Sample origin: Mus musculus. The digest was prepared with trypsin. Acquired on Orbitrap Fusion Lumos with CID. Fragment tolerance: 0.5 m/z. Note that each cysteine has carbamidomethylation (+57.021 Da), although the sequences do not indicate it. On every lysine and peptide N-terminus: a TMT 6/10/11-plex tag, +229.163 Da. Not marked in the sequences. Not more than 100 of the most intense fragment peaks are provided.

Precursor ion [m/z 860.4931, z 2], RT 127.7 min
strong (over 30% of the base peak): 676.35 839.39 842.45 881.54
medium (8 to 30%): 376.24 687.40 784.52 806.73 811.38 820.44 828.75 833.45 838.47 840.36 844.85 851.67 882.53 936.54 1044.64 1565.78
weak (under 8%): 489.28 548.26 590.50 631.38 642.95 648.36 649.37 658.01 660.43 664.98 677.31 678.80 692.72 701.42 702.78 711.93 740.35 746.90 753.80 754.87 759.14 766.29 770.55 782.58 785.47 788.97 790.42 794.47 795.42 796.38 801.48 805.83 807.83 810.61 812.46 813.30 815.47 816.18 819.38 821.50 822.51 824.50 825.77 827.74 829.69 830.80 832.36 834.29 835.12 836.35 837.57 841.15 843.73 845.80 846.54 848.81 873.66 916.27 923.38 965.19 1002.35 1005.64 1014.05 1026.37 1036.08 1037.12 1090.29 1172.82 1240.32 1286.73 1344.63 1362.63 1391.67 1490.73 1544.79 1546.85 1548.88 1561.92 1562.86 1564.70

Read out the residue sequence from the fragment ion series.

Precursor m/z 860.4931 at 2+ works out to 1718.972 Da neutral mass.

y series (read from the C-terminus; start 19.018, water plus a proton):
y1 376.24: +357.22 = K(+229.16)
y2 489.28: +113.04 = L/I
y3 590.50: +101.22 = T
y4 687.40: +96.90 = P
y5 784.52: +97.12 = P
y6 881.54: +97.02 = P
y7 1044.64: +163.10 = Y
y9 1286.73: +242.09 = a gap that fits E + L/I, or N + Q (order open)
Remaining mass between the last y ion and MH+: 433.25 = a gap that fits F + G, or G + M(+15.99), after taking off the terminal +229.16 (order open)

The b series is read from the N-terminus and starts from a proton (1.007):
b 548.26: +547.25 = a stretch that the mass alone does not identify
b 676.35: +128.09 = Q
b 839.39: +163.04 = Y
b 936.54: +97.15 = P
b 1344.63: +408.09 = a stretch that the mass alone does not identify
End of the b ladder to MH+ - H2O: 357.34 = K(+229.16)

Joining the ladders at b 548.26 and y 1286.73: 114.00 = N

Putting the steps together: [433.25 Da]NQYPPPTLK. This is not a full sequence. L = Leu or Ile.

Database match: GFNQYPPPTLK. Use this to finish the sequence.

Gap 433.25 -> [TMT6plex]-GF (433.253)
Whole peptide: calculated 1718.976 Da, measured 1718.972.

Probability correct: 0.99
Fragment matches:
376.24  y1
489.28  y2
548.26  b3
590.50  y3
648.36  a4
676.35  b4
677.31  b4+i
687.40  y4
784.52  y5
785.47  y5+i
811.38  a5
839.39  b5
840.36  b5+i
851.67  prec-H2O²⁺
881.54  y6
882.53  y6+i
936.54  b6
1044.64  y7
1286.73  y9
1344.63  b10